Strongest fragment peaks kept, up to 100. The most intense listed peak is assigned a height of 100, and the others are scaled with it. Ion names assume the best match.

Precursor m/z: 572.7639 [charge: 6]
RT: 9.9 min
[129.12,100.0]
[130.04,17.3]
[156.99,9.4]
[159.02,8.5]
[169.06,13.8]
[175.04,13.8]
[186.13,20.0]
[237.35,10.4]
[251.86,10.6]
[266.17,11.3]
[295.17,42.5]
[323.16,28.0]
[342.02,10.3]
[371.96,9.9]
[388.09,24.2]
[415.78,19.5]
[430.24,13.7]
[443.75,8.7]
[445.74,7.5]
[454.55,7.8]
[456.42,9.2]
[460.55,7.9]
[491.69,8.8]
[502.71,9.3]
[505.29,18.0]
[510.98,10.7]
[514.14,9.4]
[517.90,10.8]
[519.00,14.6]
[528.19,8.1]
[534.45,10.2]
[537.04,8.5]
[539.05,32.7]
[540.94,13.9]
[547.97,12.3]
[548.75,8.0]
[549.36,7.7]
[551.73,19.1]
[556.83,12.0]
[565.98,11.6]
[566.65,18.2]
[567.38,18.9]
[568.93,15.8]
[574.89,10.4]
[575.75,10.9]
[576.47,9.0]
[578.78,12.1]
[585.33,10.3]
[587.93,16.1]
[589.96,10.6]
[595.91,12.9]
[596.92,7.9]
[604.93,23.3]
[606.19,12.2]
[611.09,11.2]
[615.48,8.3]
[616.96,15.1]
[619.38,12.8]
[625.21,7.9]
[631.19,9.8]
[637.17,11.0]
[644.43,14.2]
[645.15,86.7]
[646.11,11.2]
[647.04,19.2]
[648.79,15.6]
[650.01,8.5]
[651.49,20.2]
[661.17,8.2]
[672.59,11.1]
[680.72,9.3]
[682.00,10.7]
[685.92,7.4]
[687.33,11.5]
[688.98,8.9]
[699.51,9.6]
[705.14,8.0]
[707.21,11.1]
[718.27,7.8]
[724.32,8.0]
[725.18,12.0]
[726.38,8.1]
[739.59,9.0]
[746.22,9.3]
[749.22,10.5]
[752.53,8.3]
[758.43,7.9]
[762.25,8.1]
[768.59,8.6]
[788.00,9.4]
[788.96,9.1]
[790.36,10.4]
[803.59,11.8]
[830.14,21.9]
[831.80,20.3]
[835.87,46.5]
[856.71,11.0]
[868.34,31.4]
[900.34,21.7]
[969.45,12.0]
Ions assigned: 175.04 [y1 +R]; 445.74 [y7++]; 645.15 [y10++ +PDW]; 835.87 [y21+++]; 868.34 [y22+++ +P]; 830.14 [b10]; 685.92 [y5-H2O]; 539.05 [y8++ or b17-H2O+++]; 159.02 [immonium W]
Suggested sequence: GKPPAHAGGGPPSQQQHHSASEPDWDADERER (confidence 0.99)
Calculated monoisotopic mass: 3430.5424 Da
Matched intensity: 17%
Backbone bonds with an ion: 5 of 31
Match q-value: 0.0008
Protein match: Fl(2)d-associated complex component (Flacc, Q9VWN4)
Observed mass: 3430.540 Da
Residues whose order the peaks leave open: G1-G10, P12-E22, P23-W25, D26-E31

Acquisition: Organisms in this study: Drosophila melanogaster and Homo sapiens. Experimental condition: strain: S2. The proteins underwent trypsin digestion. Run on Orbitrap Fusion. MS2 resolution: low (0.5 m/z tolerance).